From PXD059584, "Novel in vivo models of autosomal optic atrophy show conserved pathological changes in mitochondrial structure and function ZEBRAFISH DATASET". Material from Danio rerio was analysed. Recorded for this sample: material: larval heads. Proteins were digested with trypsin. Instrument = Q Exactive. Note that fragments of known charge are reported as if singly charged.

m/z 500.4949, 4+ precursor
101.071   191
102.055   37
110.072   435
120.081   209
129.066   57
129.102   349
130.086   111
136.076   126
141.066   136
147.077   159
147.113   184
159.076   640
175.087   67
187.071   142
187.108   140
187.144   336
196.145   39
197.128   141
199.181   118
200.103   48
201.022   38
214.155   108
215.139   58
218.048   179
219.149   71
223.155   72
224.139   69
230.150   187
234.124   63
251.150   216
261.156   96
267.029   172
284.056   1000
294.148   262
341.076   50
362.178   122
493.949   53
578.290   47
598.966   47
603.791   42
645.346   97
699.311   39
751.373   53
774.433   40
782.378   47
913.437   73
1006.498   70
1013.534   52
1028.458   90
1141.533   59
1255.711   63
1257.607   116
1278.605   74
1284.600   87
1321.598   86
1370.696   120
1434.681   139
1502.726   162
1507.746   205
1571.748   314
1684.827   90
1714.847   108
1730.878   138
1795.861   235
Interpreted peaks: immonium Q at 101.071, immonium E at 102.055, immonium H at 110.072, y1-H2O at 129.102, y1-NH3 at 130.086, y1 at 147.113, a2 at 159.076, b2 at 187.071, y2-CH4SO at 230.150, y2 at 294.148, y10 2+ at 603.791, y8 at 1006.498, y9-CH4SO at 1013.534, y11-CH4SO at 1257.607, y11 at 1321.598, y12-CH4SO at 1370.696, y12 at 1434.681, y13-CH4SO at 1507.746, y13 at 1571.748, y14 at 1684.827, y15-NH3 at 1795.861
Leading candidate: DAQLHLDEALRAQEDM(ox)K
Conf.: firm, 99%
Theoretical neutral mass: 1997.9477 Da | Bonds covered: 9 of 16 | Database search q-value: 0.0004 | Neutral mass: 1997.950 Da